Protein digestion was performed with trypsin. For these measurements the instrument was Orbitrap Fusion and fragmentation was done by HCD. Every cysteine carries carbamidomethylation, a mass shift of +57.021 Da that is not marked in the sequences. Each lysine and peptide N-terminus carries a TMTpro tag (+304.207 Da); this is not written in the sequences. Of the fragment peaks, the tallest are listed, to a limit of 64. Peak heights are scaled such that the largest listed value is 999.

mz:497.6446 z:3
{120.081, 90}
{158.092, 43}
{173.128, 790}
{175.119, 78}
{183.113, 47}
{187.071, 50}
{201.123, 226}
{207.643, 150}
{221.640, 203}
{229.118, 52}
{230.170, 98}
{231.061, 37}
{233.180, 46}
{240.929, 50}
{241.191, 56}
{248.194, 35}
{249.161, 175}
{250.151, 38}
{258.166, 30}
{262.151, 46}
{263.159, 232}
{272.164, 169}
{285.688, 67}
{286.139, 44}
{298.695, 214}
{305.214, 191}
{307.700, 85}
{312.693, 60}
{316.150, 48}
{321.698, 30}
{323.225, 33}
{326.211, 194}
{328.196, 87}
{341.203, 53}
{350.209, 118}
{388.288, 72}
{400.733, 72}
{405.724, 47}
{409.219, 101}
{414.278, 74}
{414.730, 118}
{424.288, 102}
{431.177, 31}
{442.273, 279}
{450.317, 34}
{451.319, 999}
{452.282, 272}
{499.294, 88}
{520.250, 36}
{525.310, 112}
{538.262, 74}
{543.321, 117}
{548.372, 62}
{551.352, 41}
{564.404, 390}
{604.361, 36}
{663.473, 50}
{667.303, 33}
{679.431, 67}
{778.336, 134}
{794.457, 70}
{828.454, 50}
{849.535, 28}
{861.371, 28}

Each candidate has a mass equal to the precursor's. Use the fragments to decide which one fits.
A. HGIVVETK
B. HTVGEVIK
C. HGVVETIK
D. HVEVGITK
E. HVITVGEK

Candidate B, HTVGEVIK. The number of matched b and y ions is 6 for A, 12 for B, 6 for C, 3 for D and 3 for E.

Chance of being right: 99%
Interpreted peaks:
mz,ion
173.128,TV-CO internal
183.113,TV-H2O internal
187.071,GE internal
201.123,TV internal
221.640,b1++
229.118,EV internal
263.159,b2-H2O++
272.164,b2++
286.139,VGE internal
305.214,cleaved tag
312.693,b3-H2O++
321.698,b3++
341.203,b4-H2O++
350.209,b4++
405.724,b5-H2O++
414.278,a1
414.730,b5++
442.273,b1
451.319,y1
525.310,b2-H2O
543.321,b2
564.404,y2
663.473,y3
828.454,b5
849.535,y5